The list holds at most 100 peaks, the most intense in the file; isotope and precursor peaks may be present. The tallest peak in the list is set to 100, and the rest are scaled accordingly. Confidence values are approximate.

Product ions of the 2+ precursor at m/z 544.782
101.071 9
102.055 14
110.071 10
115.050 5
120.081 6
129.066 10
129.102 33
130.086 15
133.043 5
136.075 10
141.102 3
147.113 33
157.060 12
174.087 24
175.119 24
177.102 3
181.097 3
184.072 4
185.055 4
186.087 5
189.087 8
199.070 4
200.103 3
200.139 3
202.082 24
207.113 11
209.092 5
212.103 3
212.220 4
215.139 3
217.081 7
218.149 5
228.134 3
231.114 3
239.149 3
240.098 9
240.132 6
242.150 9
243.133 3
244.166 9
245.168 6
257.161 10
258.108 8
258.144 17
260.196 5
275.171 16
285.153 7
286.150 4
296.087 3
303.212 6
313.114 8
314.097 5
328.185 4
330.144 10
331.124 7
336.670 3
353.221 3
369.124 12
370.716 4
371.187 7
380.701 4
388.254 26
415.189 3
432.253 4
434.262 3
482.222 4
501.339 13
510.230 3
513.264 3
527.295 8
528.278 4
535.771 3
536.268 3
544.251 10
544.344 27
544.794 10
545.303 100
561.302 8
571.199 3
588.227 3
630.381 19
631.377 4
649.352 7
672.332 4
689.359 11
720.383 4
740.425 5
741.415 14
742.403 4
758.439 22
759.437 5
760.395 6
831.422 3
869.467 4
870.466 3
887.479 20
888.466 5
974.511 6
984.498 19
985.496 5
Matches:
- NSEQEILQK - 0.99
PTMs: none; Formula: C45H77N13O18; Theoretical neutral mass: 1087.5510 Da; Share of listed intensity explained: 42%; Cleavages seen: 8 of 8; Protein's organism: Mus musculus; Precursor neutral mass: 1087.549 Da; Order not shown by the fragments: none
Peaks accounted for: 101.071 Imm-Q, 102.055 Imm-E, 129.102 y1-18, 130.086 y1-17, 147.113 y1, 174.087 a2, 184.072 b2-18, 185.055 b2-17, 202.082 b2, 257.161 y2-18, 258.144 y2-17, 275.171 y2, 313.114 b3-18, 314.097 b3-17, 331.124 b3, 370.716 y6-18^2+, 371.187 int. QEI, 388.254 y3, 501.339 y4, 535.771 precursor-18^2+, 536.268 precursor-17^2+, 571.199 b5-17, 588.227 b5, 630.381 y5, 631.377 y5 M+1, 740.425 y6-18, 741.415 y6-17, 758.439 y6, 759.437 y6 M+1, 869.467 y7-18, 870.466 y7-18 M+1, 887.479 y7, 974.511 y8

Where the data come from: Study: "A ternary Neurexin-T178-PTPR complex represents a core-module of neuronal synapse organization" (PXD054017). Organisms in this study: Mus musculus and Rattus norvegicus. Conditions of this sample: material: brain membrane fraction; treatment: none (input membranes); method: Q Exactive HF-X, HCD top25. Peptides were generated by digestion with trypsin. The fragmentation method was HCD.